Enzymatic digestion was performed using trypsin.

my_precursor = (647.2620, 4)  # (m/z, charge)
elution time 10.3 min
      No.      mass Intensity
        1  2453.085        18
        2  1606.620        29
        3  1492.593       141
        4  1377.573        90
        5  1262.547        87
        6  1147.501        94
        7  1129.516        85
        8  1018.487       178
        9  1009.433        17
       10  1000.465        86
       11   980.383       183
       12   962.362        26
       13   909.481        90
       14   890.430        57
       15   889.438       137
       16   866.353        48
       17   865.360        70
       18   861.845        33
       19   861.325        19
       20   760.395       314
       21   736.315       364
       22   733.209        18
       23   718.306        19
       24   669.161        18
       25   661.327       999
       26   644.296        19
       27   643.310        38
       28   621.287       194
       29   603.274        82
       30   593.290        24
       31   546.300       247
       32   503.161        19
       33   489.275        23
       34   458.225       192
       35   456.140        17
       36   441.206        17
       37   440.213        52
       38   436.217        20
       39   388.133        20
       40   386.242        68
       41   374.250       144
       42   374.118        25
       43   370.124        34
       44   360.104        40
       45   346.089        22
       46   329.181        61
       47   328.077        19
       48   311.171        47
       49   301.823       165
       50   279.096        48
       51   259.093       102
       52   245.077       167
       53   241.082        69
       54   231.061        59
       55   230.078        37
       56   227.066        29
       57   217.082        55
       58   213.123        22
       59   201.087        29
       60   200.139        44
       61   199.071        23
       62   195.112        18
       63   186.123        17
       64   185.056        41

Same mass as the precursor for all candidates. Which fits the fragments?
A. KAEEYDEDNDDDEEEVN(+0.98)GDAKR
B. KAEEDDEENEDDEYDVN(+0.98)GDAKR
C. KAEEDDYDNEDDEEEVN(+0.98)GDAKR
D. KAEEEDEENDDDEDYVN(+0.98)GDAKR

Answer: A, KAEEYDEDNDDDEEEVN(+0.98)GDAKR. Totals of matched b and y ions: 17 for A, 8 for B, 13 for C and 8 for D.

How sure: 99%
What each peak is: 374.250 -> y3 | 489.275 -> y4 | 546.300 -> y5 | 661.327 -> y6 | 760.395 -> y7 | 889.438 -> y8 | 1018.487 -> y9 | 1262.547 -> y11 | 1377.573 -> y12 | 1492.593 -> y13 | 200.139 -> b2 | 329.181 -> b3 | 458.225 -> b4 | 621.287 -> b5 | 736.315 -> b6 | 865.360 -> b7 | 980.383 -> b8 | 643.310 -> y6-H2O | 644.296 -> y6-NH3 | 436.217 -> y8-H2O++ | 1000.465 -> y9-H2O | 1129.516 -> y10-H2O | 311.171 -> b3-H2O | 440.213 -> b4-H2O | 603.274 -> b5-H2O | 718.306 -> b6-H2O | 962.362 -> b8-H2O | 593.290 -> a5 | 201.087 -> int(AE) | 217.082 -> int(DE-CO) | 227.066 -> int(DE-H2O) | 230.078 -> int(DN) | 231.061 -> int(DD) | 241.082 -> int(EE-H2O) | 245.077 -> int(DE) | 259.093 -> int(EE) | 279.096 -> int(YD) | 346.089 -> int(DDD) | 360.104 -> int(DED) | 370.124 -> int(EEE-H2O) | 374.118 -> int(DEE) | 388.133 -> int(EEE) | 503.161 -> int(DEEE)